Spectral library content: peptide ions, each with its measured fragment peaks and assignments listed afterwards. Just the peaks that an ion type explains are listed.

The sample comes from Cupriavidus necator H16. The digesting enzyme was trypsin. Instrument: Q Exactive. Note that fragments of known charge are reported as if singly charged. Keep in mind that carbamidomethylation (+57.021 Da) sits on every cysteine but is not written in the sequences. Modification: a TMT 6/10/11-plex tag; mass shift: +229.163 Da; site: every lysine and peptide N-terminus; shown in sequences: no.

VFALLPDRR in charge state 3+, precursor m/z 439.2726
112.088: 13% immonium R-NH3
120.082: 24% immonium F
157.109: 2% y1-H2O
158.093: 4% y1-NH3
166.115: 55% y2++
175.120: 60% y1
185.093: 1% internal PD-CO
191.119: 2% internal FA-CO
213.088: 3% internal PD
219.114: 4% internal FA
230.172: 32% intact tag
301.245: 11% a1
313.211: 4% y2-H2O
314.195: 16% y2-NH3
329.241: 24% b1
331.222: 20% y2
332.199: 3% internal FAL
429.222: 4% y3-NH3
476.309: 42% b2
519.352: 11% a3
525.292: 14% y4-H2O
526.275: 32% y4-NH3
543.303: 44% y4
547.346: 100% b3
632.437: 8% a4
638.377: 2% y5-H2O
639.358: 5% y5-NH3
656.387: 8% y5
660.431: 46% b4
752.443: 3% y6-NH3
773.514: 5% b5
823.478: 2% y7-NH3
970.553: 3% y8-NH3
985.598: 2% b7
987.577: 10% y8
1315.810: 46% parent
Confidence in the match: 99%

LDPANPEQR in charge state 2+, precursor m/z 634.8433
101.072: 3% immonium Q
102.056: 1% immonium E
112.088: 5% immonium R-NH3
141.103: 1% internal PA-CO
157.109: 1% y1-H2O
158.093: 5% y1-NH3
169.098: 2% internal PA
175.120: 26% y1
199.109: 3% internal PE-CO
212.104: 2% internal NP
227.104: 6% internal PE
230.171: 55% intact tag
283.141: 5% internal PAN
285.169: 2% y2-H2O
286.152: 8% y2-NH3
303.179: 31% y2
315.261: 11% a1
343.256: 14% b1
355.163: 5% internal PEQ
398.169: 2% internal DPAN
458.283: 74% b2
509.238: 2% internal PANPE
512.249: 11% y4-NH3
529.275: 9% y4
555.336: 4% b3
598.379: 3% a4
625.838: 2% parent-H2O++
626.293: 4% y5-NH3
626.374: 9% b4
643.318: 2% y5
712.421: 7% a5
714.354: 2% y6
740.415: 25% b5
794.380: 5% y7-NH3
811.407: 100% y7
926.432: 5% y8
938.518: 3% a7
966.511: 7% b7
1094.571: 1% b8
1268.683: 95% parent
Confidence in the match: 99%

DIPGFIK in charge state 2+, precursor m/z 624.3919
120.082: 16% immonium F
155.082: 6% internal PG
183.150: 3% internal IP-CO
205.098: 1% internal GF
211.145: 1% internal IP
230.171: 62% intact tag
302.152: 9% internal PGF
345.199: 100% b1
376.277: 41% y1
387.241: 4% y5-NH3++
415.234: 3% internal IPGF
430.288: 29% a2
458.283: 35% b2
489.361: 12% y2
555.335: 3% b3
612.356: 6% b4
636.431: 4% y3
693.451: 9% y4
731.431: 6% a5
759.425: 11% b5
790.504: 69% y5
844.512: 1% a6
872.511: 5% b6
903.588: 11% y6
Confidence in the match: 99%